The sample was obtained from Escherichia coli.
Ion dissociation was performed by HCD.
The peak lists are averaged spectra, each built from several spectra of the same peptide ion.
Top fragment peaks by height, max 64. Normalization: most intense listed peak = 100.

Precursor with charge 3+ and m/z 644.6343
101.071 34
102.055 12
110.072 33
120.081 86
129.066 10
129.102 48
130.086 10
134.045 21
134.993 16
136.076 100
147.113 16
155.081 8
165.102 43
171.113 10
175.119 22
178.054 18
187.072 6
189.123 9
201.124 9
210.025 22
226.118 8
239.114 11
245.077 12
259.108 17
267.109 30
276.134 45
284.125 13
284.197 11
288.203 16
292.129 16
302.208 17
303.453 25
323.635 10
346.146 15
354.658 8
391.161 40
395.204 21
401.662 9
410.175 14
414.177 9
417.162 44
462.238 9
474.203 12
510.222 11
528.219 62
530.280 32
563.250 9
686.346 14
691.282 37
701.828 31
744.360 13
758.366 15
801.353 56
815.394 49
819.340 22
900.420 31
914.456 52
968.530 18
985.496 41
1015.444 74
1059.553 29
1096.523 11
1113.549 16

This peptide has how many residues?
The peptide is 16 residues long.

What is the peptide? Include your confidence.
HEFNYQQAVERLPGED
Confidence in the match: 99%

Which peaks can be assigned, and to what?
* 136.08 = Imm-Y
* 120.08 = Imm-F
* 528.22 = b4
* 914.46 = y8
* 815.39 = y7
* 417.16 = y4
* 985.50 = y9
* 391.16 = int EFN
* 691.28 = b5
* 101.07 = Imm-Q
* 110.07 = Imm-H
* 701.83 = b11^2
* 267.11 = b2
* 819.34 = b6
* 134.05 = y1
* 292.13 = int YQ
* 1113.55 = y10
* 346.15 = b5^2
* 758.37 = b12^2
* 410.18 = b6^2
* 686.35 = y6
* 284.13 = int PGE
* 245.08 = y2-H2O
* 474.20 = b7^2
* 102.06 = Imm-E
* 1096.52 = y10-NH3
* 239.11 = a2
* 171.11 = int AV
* 414.18 = b3
* 401.66 = b6-NH3^2
* 155.08 = int PG
* 187.07 = int GE